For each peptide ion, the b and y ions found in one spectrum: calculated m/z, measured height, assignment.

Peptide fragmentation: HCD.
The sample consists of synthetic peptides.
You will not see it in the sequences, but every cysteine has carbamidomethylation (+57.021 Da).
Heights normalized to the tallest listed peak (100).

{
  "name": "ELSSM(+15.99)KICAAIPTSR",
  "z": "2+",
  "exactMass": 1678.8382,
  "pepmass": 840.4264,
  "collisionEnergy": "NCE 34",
  "mz": [692.3284,644.3726,573.3355,363.1987,262.1510,243.1339,175.1190],
  "rel": [23,62,100,14,20,22,89],
  "ann": ["b(6)","y(6)","y(5)","y(3)","y(2)","b(2)","y(1)"]
}

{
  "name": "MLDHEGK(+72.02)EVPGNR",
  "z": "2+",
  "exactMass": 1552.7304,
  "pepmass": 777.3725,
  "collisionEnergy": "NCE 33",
  "mz": [1309.6132,1194.5862,1111.5088,1057.5272,1012.4404,928.4847,883.3978,871.4632,671.3471,655.3102,626.2603,597.7968,542.3045,497.2177,443.2361,175.1190],
  "rel": [13,18,34,65,36,91,13,27,24,22,30,53,29,17,96,100],
  "ann": ["y(11)","y(10)","b(9)","y(9)","b(8)","y(8)","b(7)","y(7)","y(6)","y(11) 2+","b(5)","y(10) 2+","y(5)","b(4)","y(4)","y(1)"]
}

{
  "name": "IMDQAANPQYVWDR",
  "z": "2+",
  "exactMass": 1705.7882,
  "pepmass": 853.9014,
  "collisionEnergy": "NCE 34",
  "mz": [1593.7114,1462.6710,1347.6440,1219.5854,1148.5483,1077.5112,963.4683,866.4155,738.3569,630.2916,575.2936,559.2545,488.2173,482.2378,476.2252,360.1588,290.1459,245.1318,175.1190],
  "rel": [4,19,7,31,51,44,100,6,16,3,15,5,3,4,21,11,6,14,40],
  "ann": ["y(13)","y(12)","y(11)","y(10)","y(9)","y(8)","y(7)","y(6)","y(5)","b(6)","y(4)","b(5)","b(4)","y(7) 2+","y(3)","b(3)","y(2)","b(2)","y(1)"]
}

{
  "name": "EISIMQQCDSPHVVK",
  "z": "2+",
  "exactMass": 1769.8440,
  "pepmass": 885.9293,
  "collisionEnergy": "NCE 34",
  "mz": [1426.6090,1328.6085,1197.5681,1069.5095,941.4509,821.4080,781.4203,579.3613,330.1660,246.1812,243.1339,147.1128],
  "rel": [87,100,28,68,81,28,27,49,59,30,47,73],
  "ann": ["b(12)","y(11)","y(10)","y(9)","y(8)","y(14) 2+","y(7)","y(5)","b(3)","y(2)","b(2)","y(1)"]
}

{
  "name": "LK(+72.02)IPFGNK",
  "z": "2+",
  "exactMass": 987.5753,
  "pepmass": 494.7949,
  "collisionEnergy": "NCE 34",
  "mz": [875.4985,675.3824,562.2984,465.2456,427.2915,318.1772,314.2074,261.1557,233.1264,147.1128],
  "rel": [10,52,100,14,11,19,81,8,81,20],
  "ann": ["y(7)","y(6)","y(5)","y(4)","b(3)","y(3)","b(2)","y(2)","y(4) 2+","y(1)"]
}

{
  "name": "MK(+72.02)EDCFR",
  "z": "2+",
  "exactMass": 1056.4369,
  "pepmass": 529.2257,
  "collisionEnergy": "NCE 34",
  "mz": [576.2334,461.2065,332.1638,322.1874,175.1190],
  "rel": [5,19,70,25,100],
  "ann": ["b(4)","b(3)","b(2)","y(2)","y(1)"]
}

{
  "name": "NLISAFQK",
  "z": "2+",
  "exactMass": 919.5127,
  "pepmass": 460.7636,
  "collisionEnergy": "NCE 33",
  "mz": [806.4771,693.3930,580.3090,493.2769,422.2398,341.2183,275.1714,247.1421,228.1343,147.1128],
  "rel": [4,90,100,22,37,15,31,1,51,17],
  "ann": ["y(7)","y(6)","y(5)","y(4)","y(3)","b(3)","y(2)","y(4) 2+","b(2)","y(1)"]
}

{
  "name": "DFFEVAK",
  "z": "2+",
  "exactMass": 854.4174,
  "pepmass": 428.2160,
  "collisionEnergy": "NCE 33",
  "mz": [740.3978,709.3192,593.3293,446.2609,410.1711,317.2183,263.1026,218.1499,147.1128],
  "rel": [3,7,100,42,3,58,20,87,49],
  "ann": ["y(6)","b(6)","y(5)","y(4)","b(3)","y(3)","b(2)","y(2)","y(1)"]
}

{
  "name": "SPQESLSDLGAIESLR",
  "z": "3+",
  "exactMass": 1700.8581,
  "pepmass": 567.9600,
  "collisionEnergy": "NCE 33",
  "mz": [844.3683,745.4203,688.3988,642.3093,617.3617,529.2253,504.2776,442.1932,375.2350,288.2030,185.0921,175.1190],
  "rel": [47,88,26,13,71,11,100,20,40,11,10,47],
  "ann": ["b(8)","y(7)","y(6)","b(6)","y(5)","b(5)","y(4)","b(4)","y(3)","y(2)","b(2)","y(1)"]
}

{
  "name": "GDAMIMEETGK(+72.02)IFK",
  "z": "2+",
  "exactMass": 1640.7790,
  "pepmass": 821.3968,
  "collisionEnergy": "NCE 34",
  "mz": [1398.7007,1267.6603,1154.5762,1023.5357,894.4931,765.4505,664.4028,619.2578,607.3813,488.2173,407.2653,375.1333,294.1812,244.0928,173.0557,147.1128],
  "rel": [2,19,66,36,22,20,13,1,9,8,17,34,20,100,7,9],
  "ann": ["y(11)","y(10)","y(9)","y(8)","y(7)","y(6)","y(5)","b(6)","y(4)","b(5)","y(3)","b(4)","y(2)","b(3)","b(2)","y(1)"]
}

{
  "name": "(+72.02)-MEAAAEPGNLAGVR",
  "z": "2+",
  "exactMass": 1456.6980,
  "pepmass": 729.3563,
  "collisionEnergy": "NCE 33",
  "mz": [1254.6437,1125.6011,1054.5640,983.5269,912.4897,783.4471,686.3944,629.3729,515.3300,402.2459,392.2272,331.2088,175.1190],
  "rel": [7,6,26,36,25,100,2,1,1,2,3,3,8],
  "ann": ["y(13)","y(12)","y(11)","y(10)","y(9)","y(8)","y(7)","y(6)","y(5)","y(4)","y(8) 2+","y(3)","y(1)"]
}

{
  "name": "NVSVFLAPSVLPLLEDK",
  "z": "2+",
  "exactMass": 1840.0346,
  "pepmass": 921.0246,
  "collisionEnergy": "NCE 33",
  "mz": [1181.6776,1110.6405,714.4033,617.3505,301.1506,214.1186,147.1128],
  "rel": [25,73,100,13,16,39,54],
  "ann": ["y(11)","y(10)","y(6)","y(5)","b(3)","b(2)","y(1)"]
}